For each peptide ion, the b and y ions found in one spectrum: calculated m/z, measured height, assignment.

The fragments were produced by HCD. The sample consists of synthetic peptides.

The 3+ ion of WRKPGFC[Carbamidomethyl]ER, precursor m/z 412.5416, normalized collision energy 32
175.119 = 44.0 <y(1)>, 232.600 = 4.0 <y(3)^2+>, 236.145 = 4.0 <b(3)^2+>, 304.162 = 29.0 <y(2)>, 306.134 = 3.0 <y(4)^2+>,
343.188 = 21.0 <b(2)>, 383.171 = 20.0 <y(6)^2+>, 386.716 = 3.0 <b(6)^2+>, 447.219 = 6.0 <y(7)^2+>, 464.192 = 100.0 <y(3)>,
466.732 = 4.0 <b(7)^2+>, 471.283 = 41.0 <b(3)>, 525.269 = 39.0 <y(8)^2+>, 531.253 = 5.0 <b(8)^2+>, 611.261 = 51.0 <y(4)>,
625.357 = 11.0 <b(5)>, 668.282 = 87.0 <y(5)>, 765.335 = 41.0 <y(6)>, 772.425 = 4.0 <b(6)>

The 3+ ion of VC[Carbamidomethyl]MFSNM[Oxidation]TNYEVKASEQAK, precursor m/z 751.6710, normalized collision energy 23
147.113 = 2.0 <y(1)>, 218.150 = 2.0 <y(2)>, 260.106 = 73.0 <b(2)>, 381.211 = 2.0 <y(7)^2+>, 391.147 = 20.0 <b(3)>,
430.745 = 2.0 <y(8)^2+>, 495.267 = 2.0 <y(9)^2+>, 538.215 = 9.0 <b(4)>, 562.283 = 2.0 <y(5)>, 633.320 = 7.0 <y(6)>,
633.820 = 3.0 <y(11)^2+>, 684.344 = 7.0 <y(12)^2+>, 757.861 = 3.0 <y(13)^2+>, 814.883 = 15.0 <y(14)^2+>, 858.399 = 52.0 <y(15)^2+>,
931.933 = 69.0 <y(16)^2+>, 997.453 = 100.0 <y(17)^2+>, 1077.469 = 7.0 <y(18)^2+>

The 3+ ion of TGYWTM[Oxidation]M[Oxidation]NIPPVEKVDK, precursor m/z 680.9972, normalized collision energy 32
147.113 = 6.0 <y(1)>, 159.076 = 7.0 <b(2)>, 262.140 = 4.0 <y(2)>, 322.140 = 11.0 <b(3)>, 361.208 = 3.0 <y(3)>,
407.737 = 7.0 <y(7)^2+>, 456.263 = 35.0 <y(8)^2+>, 489.303 = 5.0 <y(4)>, 508.219 = 6.0 <b(4)>, 609.267 = 2.0 <b(5)>,
618.346 = 7.0 <y(5)>, 716.862 = 3.0 <y(12)^2+>, 717.414 = 3.0 <y(6)>, 756.302 = 3.0 <b(6)>, 767.386 = 2.0 <y(13)^2+>,
814.467 = 27.0 <y(7)>, 860.426 = 3.0 <y(14)^2+>, 903.338 = 2.0 <b(7)>, 911.520 = 100.0 <y(8)>, 1017.380 = 6.0 <b(8)>,
1024.604 = 2.0 <y(9)>, 1130.464 = 2.0 <b(9)>, 1138.647 = 1.0 <y(10)>

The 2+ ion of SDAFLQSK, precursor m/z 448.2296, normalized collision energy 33
147.113 = 31.0 <y(1)>, 203.066 = 100.0 <b(2)>, 234.145 = 51.0 <y(2)>, 274.103 = 33.0 <b(3)>, 311.682 = 3.0 <y(5)^2+>,
362.203 = 36.0 <y(3)>, 475.287 = 76.0 <y(4)>, 622.356 = 54.0 <y(5)>, 693.393 = 54.0 <y(6)>, 808.420 = 10.0 <y(7)>

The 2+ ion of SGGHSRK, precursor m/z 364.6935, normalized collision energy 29
145.061 = 30.0 <b(2)>, 147.113 = 68.0 <y(1)>, 202.082 = 8.0 <b(3)>, 264.156 = 81.0 <y(4)^2+>, 291.641 = 15.0 <b(6)^2+>,
292.667 = 64.0 <y(5)^2+>, 303.214 = 7.0 <y(2)>, 321.178 = 100.0 <y(6)^2+>, 339.141 = 11.0 <b(4)>, 390.246 = 75.0 <y(3)>,
426.173 = 7.0 <b(5)>, 527.305 = 23.0 <y(4)>, 582.274 = 5.0 <b(6)>, 584.326 = 32.0 <y(5)>, 641.348 = 20.0 <y(6)>

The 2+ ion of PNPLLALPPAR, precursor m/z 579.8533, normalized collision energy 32
175.119 = 4.0 <y(1)>, 212.103 = 77.0 <b(2)>, 309.156 = 11.0 <b(3)>, 343.209 = 3.0 <y(3)>, 422.240 = 17.0 <b(4)>,
440.262 = 89.0 <y(4)>, 474.305 = 16.0 <y(9)^2+>, 535.324 = 7.0 <b(5)>, 553.346 = 36.0 <y(5)>, 606.361 = 9.0 <b(6)>,
624.383 = 83.0 <y(6)>, 719.445 = 3.0 <b(7)>, 737.467 = 73.0 <y(7)>, 850.551 = 15.0 <y(8)>, 947.604 = 100.0 <y(9)>,
1061.647 = 5.0 <y(10)>

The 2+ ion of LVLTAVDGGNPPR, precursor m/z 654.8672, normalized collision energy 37
175.119 = 8.0 <y(1)>, 213.160 = 73.0 <b(2)>, 272.172 = 6.0 <y(2)>, 326.244 = 6.0 <b(3)>, 369.224 = 38.0 <y(3)>,
427.292 = 4.0 <b(4)>, 483.267 = 4.0 <y(4)>, 498.329 = 2.0 <b(5)>, 540.289 = 8.0 <y(5)>, 597.310 = 100.0 <y(6)>,
598.325 = 8.0 <y(12)^2+>, 712.337 = 71.0 <y(7)>, 811.406 = 56.0 <y(8)>, 882.443 = 57.0 <y(9)>, 983.490 = 66.0 <y(10)>,
1096.575 = 44.0 <y(11)>, 1195.643 = 2.0 <y(12)>

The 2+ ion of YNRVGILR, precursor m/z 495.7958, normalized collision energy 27
175.119 = 100.0 <y(1)>, 278.114 = 10.0 <b(2)>, 288.203 = 8.0 <y(2)>, 352.198 = 2.0 <b(6)^2+>, 357.243 = 9.0 <y(6)^2+>,
401.287 = 4.0 <y(3)>, 414.264 = 6.0 <y(7)^2+>, 434.215 = 18.0 <b(3)>, 458.309 = 33.0 <y(4)>, 533.283 = 5.0 <b(4)>,
557.377 = 40.0 <y(5)>, 590.305 = 4.0 <b(5)>, 703.389 = 31.0 <b(6)>, 816.473 = 63.0 <b(7)>

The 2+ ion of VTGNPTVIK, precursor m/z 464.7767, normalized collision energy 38
147.113 = 34.0 <y(1)>, 201.123 = 44.0 <b(2)>, 260.197 = 34.0 <y(2)>, 279.186 = 6.0 <y(5)^2+>, 359.265 = 26.0 <y(3)>,
372.188 = 6.0 <b(4)>, 460.313 = 12.0 <y(4)>, 469.241 = 15.0 <b(5)>, 557.366 = 100.0 <y(5)>, 570.288 = 13.0 <b(6)>,
671.409 = 11.0 <y(6)>, 728.430 = 53.0 <y(7)>, 829.478 = 50.0 <y(8)>

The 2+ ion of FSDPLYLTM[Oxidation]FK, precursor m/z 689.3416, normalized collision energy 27
147.113 = 3.0 <y(1)>, 235.108 = 20.0 <b(2)>, 294.181 = 5.0 <y(2)>, 350.135 = 31.0 <b(3)>, 441.217 = 9.0 <y(3)>,
447.187 = 7.0 <b(4)>, 466.252 = 2.0 <y(7)^2+>, 514.778 = 100.0 <y(8)^2+>, 542.264 = 35.0 <y(4)>, 560.271 = 12.0 <b(5)>,
572.291 = 26.0 <y(9)^2+>, 655.348 = 48.0 <y(5)>, 723.335 = 12.0 <b(6)>, 818.412 = 66.0 <y(6)>, 836.419 = 6.0 <b(7)>,
931.496 = 18.0 <y(7)>, 937.467 = 1.0 <b(8)>, 1028.548 = 82.0 <y(8)>, 1143.575 = 29.0 <y(9)>, 1230.608 = 14.0 <y(10)>

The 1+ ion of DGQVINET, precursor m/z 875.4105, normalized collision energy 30
173.056 = 5.0 <b(2)>, 249.108 = 2.0 <y(2)>, 301.114 = 100.0 <b(3)>, 363.151 = 5.0 <y(3)>, 400.183 = 77.0 <b(4)>,
476.235 = 3.0 <y(4)>, 513.267 = 12.0 <b(5)>, 627.310 = 3.0 <b(6)>, 756.352 = 10.0 <b(7)>

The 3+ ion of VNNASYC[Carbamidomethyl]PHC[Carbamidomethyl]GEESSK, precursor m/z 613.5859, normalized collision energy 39
147.113 = 25.0 <y(1)>, 214.119 = 53.0 <b(2)>, 234.145 = 26.0 <y(2)>, 321.177 = 29.0 <y(3)>, 328.162 = 13.0 <b(3)>,
450.219 = 14.0 <y(4)>, 467.190 = 50.0 <y(8)^2+>, 515.717 = 32.0 <y(9)^2+>, 579.262 = 3.0 <y(5)>, 595.732 = 18.0 <y(10)^2+>,
636.284 = 32.0 <y(6)>, 677.264 = 6.0 <y(11)^2+>, 720.780 = 10.0 <y(12)^2+>, 756.298 = 6.0 <y(13)^2+>, 796.314 = 64.0 <y(7)>,
933.373 = 46.0 <y(8)>, 1030.426 = 100.0 <y(9)>, 1190.457 = 15.0 <y(10)>, 1353.520 = 6.0 <y(11)>, 1440.552 = 7.0 <y(12)>

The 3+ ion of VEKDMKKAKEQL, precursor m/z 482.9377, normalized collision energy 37
132.102 = 43.9 <y(1)>, 229.118 = 51.5 <b(2)>, 472.240 = 80.3 <b(4)>, 488.286 = 19.7 <y(8)^2+>, 517.298 = 30.3 <y(4)>,
545.800 = 24.2 <y(9)^2+>, 588.335 = 57.6 <y(5)>, 609.847 = 81.8 <y(10)^2+>, 674.369 = 40.9 <y(11)^2+>, 716.430 = 100.0 <y(6)>,
975.566 = 24.2 <y(8)>, 1090.593 = 30.3 <y(9)>

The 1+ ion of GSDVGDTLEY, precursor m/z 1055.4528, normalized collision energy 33
145.061 = 8.0 <b(2)>, 182.081 = 10.0 <y(1)>, 260.088 = 100.0 <b(3)>, 311.124 = 16.0 <y(2)>, 359.156 = 46.0 <b(4)>,
416.178 = 28.0 <b(5)>, 525.255 = 9.0 <y(4)>, 531.205 = 33.0 <b(6)>, 632.252 = 60.0 <b(7)>, 745.336 = 31.0 <b(8)>,
874.379 = 15.0 <b(9)>